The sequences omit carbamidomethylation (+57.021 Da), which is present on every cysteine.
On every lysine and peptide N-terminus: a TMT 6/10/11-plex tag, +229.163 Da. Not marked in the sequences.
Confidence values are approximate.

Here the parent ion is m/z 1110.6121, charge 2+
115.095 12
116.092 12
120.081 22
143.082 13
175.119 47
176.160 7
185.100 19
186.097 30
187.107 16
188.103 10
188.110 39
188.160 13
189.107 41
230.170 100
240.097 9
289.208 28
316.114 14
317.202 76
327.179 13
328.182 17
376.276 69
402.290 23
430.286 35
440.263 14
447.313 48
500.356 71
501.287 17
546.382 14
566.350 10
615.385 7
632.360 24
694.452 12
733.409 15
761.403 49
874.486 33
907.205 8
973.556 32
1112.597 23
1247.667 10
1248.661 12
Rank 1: SLW[+15.9949]ELVVEQFEDLLVR
Probability correct: 0.90
PTMs: oxidation on W3
Formula: C100[13C]4H163N22[15N]O30
Intensity explained: 55%
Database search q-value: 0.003
Order not fixed by the main ion series: V7-E11, L13-V15
Interpreted peaks:
m/z 120.081: imm. F
m/z 175.119: y(1)
m/z 230.170: tag ion
m/z 289.208: a(1)
m/z 317.202: b(1)
m/z 402.290: a(2)
m/z 430.286: b(2)
m/z 500.356: y(4)
m/z 615.385: y(5)
m/z 632.360: b(3)
m/z 733.409: a(4)
m/z 761.403: b(4)
m/z 874.486: b(5)
m/z 973.556: b(6)
m/z 1247.667: y(10)
m/z 1248.661: y(10) 13C

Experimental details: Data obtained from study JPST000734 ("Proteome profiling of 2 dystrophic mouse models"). organism=Mus musculus. Sample conditions: strain: C57BL/6 background; material: tibialis anterior muscle; health: mixed: healthy and Duchenne muscular dystrophy models; time: 80 weeks of age; multiplexed genotypes: wild type, mdx, mdx52 (3 mice each); fraction: IEF fraction 21. Peptides were produced with trypsin as the protease. Fragmentation: HCD; instrument: Q Exactive.